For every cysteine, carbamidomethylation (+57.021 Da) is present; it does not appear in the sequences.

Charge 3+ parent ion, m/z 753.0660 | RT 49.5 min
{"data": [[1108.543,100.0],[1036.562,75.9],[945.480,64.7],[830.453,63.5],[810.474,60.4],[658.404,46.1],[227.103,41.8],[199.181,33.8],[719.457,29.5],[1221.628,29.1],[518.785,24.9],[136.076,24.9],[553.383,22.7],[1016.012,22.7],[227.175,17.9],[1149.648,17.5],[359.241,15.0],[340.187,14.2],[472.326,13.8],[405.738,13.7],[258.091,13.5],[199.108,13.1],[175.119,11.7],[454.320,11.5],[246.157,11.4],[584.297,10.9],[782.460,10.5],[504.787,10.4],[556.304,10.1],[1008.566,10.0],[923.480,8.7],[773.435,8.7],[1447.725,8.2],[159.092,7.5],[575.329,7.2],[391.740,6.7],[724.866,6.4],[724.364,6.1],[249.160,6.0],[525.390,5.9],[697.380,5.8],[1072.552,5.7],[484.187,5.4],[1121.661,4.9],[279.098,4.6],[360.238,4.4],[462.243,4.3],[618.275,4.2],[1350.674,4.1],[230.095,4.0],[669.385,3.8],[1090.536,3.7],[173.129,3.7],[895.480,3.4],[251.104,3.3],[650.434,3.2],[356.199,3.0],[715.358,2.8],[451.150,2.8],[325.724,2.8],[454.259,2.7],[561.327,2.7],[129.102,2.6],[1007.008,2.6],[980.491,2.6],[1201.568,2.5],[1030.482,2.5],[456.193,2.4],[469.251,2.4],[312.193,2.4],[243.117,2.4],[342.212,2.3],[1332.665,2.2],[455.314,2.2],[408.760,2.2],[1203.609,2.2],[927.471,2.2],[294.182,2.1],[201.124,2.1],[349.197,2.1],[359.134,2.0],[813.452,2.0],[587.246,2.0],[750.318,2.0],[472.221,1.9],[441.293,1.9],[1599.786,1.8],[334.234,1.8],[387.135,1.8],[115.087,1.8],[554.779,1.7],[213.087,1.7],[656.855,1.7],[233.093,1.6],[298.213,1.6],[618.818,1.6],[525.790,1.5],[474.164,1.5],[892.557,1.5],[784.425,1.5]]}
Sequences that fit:
* LLARVPCPEIYDGDWLLAR (0.99)
Mods: only the fixed ones
Calculated monoisotopic mass: 2256.1725 Da
Peak annotations: immonium Y 136.076, immonium W 159.092, y1 175.119, internal PE-CO 199.108, a2 199.181, internal PE 227.103, b2 227.175, internal PC-CO 230.095, y2 246.157, internal YD-CO 251.104, internal PC 258.091, internal YD 279.098, b3 298.213, b6 2+ 325.724, internal PEI 340.187, y3-NH3 342.212, internal GDW 359.134, y3 359.241, internal CPE 387.135, b7 2+ 405.738, internal YDGD 451.150, b8 2+ 454.259, internal GDWL 472.221, y4 472.326, internal DGDW 474.164, internal PCPE 484.187, b9 2+ 518.785, a5 525.390, b5 553.383, y9 2+ 554.779, b10 2+ 575.329, internal PEIYD 618.275, b6 650.434, b11 2+ 656.855, y5 658.404, y12-H2O 2+ 715.358, y12 2+ 724.364, y12 2+ isotope 724.866, y6 773.435, b7 810.474, y7 830.453, y8-H2O 927.471, y8 945.480, y16 2+ 980.491, y17-H2O 2+ 1007.008, a9 1008.566, y17 2+ 1016.012, b9 1036.562, y18 2+ 1072.552, y9-H2O 1090.536, y9 1108.543, b10 1149.648, y10-H2O 1203.609, y10 1221.628, y11-H2O 1332.665, y11 1350.674, y12 1447.725, b14 1599.786

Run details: The sample: run type: standard. Fragmentation technique: HCD. No biological sample was used; the peptides were synthesised.